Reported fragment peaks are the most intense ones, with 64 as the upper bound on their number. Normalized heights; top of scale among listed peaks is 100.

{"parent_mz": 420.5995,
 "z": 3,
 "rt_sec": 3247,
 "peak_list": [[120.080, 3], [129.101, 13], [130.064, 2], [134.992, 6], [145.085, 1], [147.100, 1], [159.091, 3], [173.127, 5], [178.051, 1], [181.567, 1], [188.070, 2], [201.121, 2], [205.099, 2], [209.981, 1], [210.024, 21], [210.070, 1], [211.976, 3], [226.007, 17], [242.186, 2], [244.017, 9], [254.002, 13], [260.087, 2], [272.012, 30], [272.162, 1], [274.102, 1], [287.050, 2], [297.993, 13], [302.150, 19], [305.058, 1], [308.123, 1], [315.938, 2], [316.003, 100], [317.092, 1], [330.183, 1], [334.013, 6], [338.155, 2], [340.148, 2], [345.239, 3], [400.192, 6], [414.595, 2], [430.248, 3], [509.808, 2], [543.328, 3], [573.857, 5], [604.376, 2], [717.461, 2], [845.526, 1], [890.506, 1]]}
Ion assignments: 205.099: y1, 302.150: y2, 430.248: y3, 543.328: y4, 890.506: y7, 509.808: y8(2+), 573.857: y9(2+), 242.186: b2, 604.376: b5, 717.461: b6, 414.595: parent-18(3+), 120.080: imm(F), 159.091: imm(W)
Call: LKKFSLLKPW
Posterior probability: 0.99
Modifications: none
Molecular formula: C64H102N14O12
Mass error: -2.8 ppm
Cleavages seen: 8 of 9
Protein: Extracellular glycoprotein lacritin (LACRT, Q9GZZ8)
Protein positions: 128-137
Observed mass: 1258.777 Da

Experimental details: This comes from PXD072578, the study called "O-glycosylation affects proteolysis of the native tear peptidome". The analysed material came from Homo sapiens. The sample: material: tear fluid; extract: endogenous peptides (10 kDa filtrate). Protease: none. Fragment spectra were generated by HCD and measured on Orbitrap Eclipse.